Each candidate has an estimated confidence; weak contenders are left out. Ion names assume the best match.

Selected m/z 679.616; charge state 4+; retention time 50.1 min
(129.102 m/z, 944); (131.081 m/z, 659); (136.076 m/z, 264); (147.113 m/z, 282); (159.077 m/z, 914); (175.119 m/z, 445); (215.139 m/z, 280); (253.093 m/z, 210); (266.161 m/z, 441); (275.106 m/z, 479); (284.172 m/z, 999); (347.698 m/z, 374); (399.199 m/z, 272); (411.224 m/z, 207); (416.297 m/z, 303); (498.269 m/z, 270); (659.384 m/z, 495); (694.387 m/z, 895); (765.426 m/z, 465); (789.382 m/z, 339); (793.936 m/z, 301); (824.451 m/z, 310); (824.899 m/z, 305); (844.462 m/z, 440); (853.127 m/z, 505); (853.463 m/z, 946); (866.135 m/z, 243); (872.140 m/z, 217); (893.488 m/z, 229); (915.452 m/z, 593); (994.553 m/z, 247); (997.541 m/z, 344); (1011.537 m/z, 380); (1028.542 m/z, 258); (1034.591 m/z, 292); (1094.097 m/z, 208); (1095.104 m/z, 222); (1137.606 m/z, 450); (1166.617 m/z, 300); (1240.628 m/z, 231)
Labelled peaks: 147.113 = y_1 +K, 284.172 = y_2 +H, 399.199 = y_3 +D, 498.269 = y_4 +V, 694.387 = y_6 +PV, 347.698 = y_6²⁺, 659.384 = y_12²⁺, 765.426 = y_14²⁺ +PD, 793.936 = y_15²⁺ +G, 844.462 = y_16²⁺ +T, 853.127 = y_24³⁺, 872.140 = y_25³⁺ +G, 159.077 = b_2 +TG, 915.452 = b_9, 1028.542 = b_10 +I, 1011.537 = b_20²⁺, 129.102 = y_1-H2O, 266.161 = y_2-H2O, 131.081 = a_2, 215.139 = int IT, 253.093 = int DH, 411.224 = int PVVD, 853.463 = y_24³⁺ iso1
Candidates, best first: {"TGSAELRAEITGPDGTRLPVPVVDHK": "fairly confident"}
Elemental formula: C117H195N35O39
Intensity explained: 69%
From protein: Tripartite motif-containing protein 3 (TRIM3, O75382)
Taxon: Homo sapiens
Precursor neutral mass: 2714.435 Da
Residues whose order the peaks leave open: S3-E9, P13-D14, G15-V20, P21-V22

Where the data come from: Organism(s): Homo sapiens. Sample details: clinical group: histologically normal; time: fetal; material: ovary; extract: basic reversed-phase peptide fractionation; method: basic reversed-phase fractionation, LTQ Orbitrap Elite; fraction: 24. Digest: trypsin. Which fragmentation method? HCD.